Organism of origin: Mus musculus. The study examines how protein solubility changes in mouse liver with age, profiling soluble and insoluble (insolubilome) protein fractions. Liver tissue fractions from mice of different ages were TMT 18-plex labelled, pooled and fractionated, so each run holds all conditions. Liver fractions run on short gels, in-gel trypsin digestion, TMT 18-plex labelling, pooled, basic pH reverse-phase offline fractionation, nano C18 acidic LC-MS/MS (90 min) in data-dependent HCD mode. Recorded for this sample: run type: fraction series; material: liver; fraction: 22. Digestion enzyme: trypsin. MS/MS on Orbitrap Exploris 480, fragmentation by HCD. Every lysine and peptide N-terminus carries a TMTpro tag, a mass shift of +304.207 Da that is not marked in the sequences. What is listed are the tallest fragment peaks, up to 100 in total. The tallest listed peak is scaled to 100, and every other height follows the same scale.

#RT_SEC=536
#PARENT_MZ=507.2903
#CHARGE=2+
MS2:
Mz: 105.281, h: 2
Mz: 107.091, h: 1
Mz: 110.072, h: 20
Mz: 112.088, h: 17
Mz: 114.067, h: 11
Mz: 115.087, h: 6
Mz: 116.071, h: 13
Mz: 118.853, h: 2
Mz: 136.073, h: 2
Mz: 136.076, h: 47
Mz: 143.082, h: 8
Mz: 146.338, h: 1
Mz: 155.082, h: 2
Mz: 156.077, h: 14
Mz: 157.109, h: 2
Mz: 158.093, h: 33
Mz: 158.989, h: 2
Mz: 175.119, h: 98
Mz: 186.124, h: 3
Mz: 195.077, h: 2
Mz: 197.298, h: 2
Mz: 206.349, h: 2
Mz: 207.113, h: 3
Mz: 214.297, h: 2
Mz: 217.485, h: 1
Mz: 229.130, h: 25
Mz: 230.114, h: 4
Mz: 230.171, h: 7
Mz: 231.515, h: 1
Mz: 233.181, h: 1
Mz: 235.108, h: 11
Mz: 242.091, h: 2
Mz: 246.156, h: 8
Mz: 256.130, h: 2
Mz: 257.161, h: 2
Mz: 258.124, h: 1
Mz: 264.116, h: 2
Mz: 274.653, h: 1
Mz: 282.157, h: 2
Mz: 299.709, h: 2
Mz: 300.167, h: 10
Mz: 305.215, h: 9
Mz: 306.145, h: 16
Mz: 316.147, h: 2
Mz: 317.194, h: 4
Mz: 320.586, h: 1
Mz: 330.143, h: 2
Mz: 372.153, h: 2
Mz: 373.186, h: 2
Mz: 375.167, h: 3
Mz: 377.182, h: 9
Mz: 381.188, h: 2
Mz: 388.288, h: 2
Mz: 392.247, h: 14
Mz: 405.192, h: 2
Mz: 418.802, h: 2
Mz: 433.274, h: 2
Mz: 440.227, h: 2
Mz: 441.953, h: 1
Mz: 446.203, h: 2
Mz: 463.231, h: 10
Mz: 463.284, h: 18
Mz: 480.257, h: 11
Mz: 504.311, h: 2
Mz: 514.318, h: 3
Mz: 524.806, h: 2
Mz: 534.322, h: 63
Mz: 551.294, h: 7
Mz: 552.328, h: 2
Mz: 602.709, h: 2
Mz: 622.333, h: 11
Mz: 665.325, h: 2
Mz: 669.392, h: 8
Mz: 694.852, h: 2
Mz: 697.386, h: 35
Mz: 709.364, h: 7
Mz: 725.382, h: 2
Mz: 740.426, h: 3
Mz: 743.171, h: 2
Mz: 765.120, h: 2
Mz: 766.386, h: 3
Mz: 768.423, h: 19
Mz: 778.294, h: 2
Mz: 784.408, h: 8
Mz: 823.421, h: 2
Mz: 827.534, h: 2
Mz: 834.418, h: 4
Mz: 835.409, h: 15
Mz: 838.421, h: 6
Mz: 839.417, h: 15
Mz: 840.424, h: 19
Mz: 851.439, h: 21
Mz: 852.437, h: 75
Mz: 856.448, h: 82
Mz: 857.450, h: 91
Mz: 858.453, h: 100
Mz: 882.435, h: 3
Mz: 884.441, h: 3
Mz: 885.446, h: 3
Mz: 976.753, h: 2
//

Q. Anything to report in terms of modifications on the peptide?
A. None.

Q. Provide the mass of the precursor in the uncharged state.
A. 1012.566 Da, the result of (m/z minus 1.00728) times 2.

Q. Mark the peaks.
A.
y1 175.12
y2 246.16
y3 317.19
y4 480.26
y5 551.29
y6 622.33
b1 392.25
b2 463.28
b3 534.32
b4 697.39
b5 768.42
y1-H2O 157.11
y1-NH3 158.09
y2-NH3 229.13
y3-NH3 300.17
y4-NH3 463.23
a4 669.39
a5 740.43
internal AAY 306.15
internal AAYA 377.18
Imm-R-NH3 112.09
Imm-Y 136.08
cleaved tag 305.22

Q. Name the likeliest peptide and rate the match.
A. SAAYAAR
Confidence: 0.99
Could also be: none

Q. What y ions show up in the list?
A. y1, y2, y3, y4, y5 and y6.

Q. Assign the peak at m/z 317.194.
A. m/z 317.194 represents y3, namely the last 3 residues (AAR), charge 1+.

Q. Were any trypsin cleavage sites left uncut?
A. The peptide contains none.

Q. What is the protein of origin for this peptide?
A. S-adenosylmethionine synthase isoform type-1 (Mat1a, Q91X83), residues 294 to 300; number of other genes with the same peptide: 1.